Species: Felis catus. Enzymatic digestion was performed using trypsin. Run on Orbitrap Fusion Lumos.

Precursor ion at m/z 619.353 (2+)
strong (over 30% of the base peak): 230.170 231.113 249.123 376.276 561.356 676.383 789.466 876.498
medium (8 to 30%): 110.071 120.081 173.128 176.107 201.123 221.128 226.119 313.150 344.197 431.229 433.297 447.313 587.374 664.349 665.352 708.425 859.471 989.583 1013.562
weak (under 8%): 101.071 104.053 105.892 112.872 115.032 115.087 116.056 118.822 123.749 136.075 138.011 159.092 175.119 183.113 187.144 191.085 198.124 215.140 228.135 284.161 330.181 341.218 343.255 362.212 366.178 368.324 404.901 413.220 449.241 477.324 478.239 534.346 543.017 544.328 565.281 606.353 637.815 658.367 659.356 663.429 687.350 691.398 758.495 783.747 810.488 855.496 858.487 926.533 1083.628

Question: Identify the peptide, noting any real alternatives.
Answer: FTISIDNAK(+229.16), secure

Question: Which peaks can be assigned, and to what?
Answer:
mz,ion
376.276,y1
447.313,y2
561.356,y3
676.383,y4
789.466,y5
876.498,y6
989.583,y7
249.123,b2
449.241,b4
544.328,y3-17
658.367,y4-18
659.356,y4-17
330.181,y4-17^2
858.487,y6-18
859.471,y6-17
231.113,b2-18
344.197,b3-18
431.229,b4-18
221.128,a2
173.128,internal IS-28
183.113,internal IS-18
187.144,internal TI-28
201.123,internal IS
215.140,internal TI
120.081,F immonium
230.170,tag ion

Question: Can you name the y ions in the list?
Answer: y1, y2, y3, y4, y5, y6 and y7.

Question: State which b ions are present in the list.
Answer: b2 and b4.

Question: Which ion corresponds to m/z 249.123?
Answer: At m/z 249.123: b2, corresponding to the first 2 residues (FT), charge 1+.

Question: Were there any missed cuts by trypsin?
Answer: No site was missed.